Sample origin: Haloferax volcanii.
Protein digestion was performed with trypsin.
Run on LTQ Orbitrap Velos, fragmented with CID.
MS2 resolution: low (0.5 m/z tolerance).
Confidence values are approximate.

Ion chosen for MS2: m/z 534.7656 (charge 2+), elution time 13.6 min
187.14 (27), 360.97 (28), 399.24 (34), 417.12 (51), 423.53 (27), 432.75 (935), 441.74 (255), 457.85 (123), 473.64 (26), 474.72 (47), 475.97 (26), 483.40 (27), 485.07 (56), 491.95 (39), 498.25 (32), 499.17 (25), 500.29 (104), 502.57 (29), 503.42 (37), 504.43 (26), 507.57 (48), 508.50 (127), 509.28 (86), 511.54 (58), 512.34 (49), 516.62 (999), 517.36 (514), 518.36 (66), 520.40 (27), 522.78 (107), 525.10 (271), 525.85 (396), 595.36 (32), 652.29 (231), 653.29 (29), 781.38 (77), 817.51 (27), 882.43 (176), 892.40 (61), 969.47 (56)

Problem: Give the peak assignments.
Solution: 595.36 -> y5; 652.29 -> y6 +G; 882.43 -> y8 +TE; 441.74 -> y8^2; 969.47 -> y9 +S; 187.14 -> b2 +VS; 417.12 -> b4 +TE; 432.75 -> y8-H2O^2; 399.24 -> b4-H2O; 525.85 -> precursor-H2O^2; 653.29 -> y6 iso1

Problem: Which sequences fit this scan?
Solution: VSTEGSM[Oxidation]TIK [very strong]

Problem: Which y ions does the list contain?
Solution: y5, y6, y8 and y9.

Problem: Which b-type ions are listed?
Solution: b2 and b4.

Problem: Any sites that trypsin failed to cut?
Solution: None present.

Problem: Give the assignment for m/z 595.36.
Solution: m/z 595.36, ion y5, the last 5 residues (SMTIK), charge 1+.